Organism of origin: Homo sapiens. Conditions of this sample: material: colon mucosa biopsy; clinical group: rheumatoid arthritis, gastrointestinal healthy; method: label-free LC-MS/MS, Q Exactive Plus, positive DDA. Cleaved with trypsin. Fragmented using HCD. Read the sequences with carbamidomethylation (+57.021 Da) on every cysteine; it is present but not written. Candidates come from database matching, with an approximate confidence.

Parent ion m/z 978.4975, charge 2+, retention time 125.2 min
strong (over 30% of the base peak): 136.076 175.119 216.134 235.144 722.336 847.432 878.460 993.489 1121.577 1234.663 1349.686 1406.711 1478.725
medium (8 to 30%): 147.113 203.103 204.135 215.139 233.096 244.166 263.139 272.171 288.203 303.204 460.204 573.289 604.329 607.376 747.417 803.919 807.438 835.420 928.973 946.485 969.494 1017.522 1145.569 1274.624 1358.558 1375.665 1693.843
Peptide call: VYSKEDLKDMSQMILR
Assignment confidence: confident, 99%
Modified residues: none
Molecular formula: C84H142N22O27S2
Explained intensity: 74%
Bond coverage: 12 of 15
Source protein: Protein-arginine deiminase type-2 (PADI2, Q9Y2J8)
Location: 172-187
Order not fixed by the main ion series: S11-I14
Identified fragments: 136.076 imm(Y), 175.119 y1, 216.134 internal SK, 235.144 a2, 263.139 b2, 288.203 y2, 460.204 internal SKED, 722.336 b6, 747.417 y6, 803.919 y13 2+, 835.420 b7, 847.432 y14 2+, 878.460 y7, 928.973 y15 2+, 946.485 b8-NH3, 969.494 parent-H2O 2+, 993.489 y8, 1121.577 y9, 1234.663 y10, 1349.686 y11, 1478.725 y12, 1693.843 y14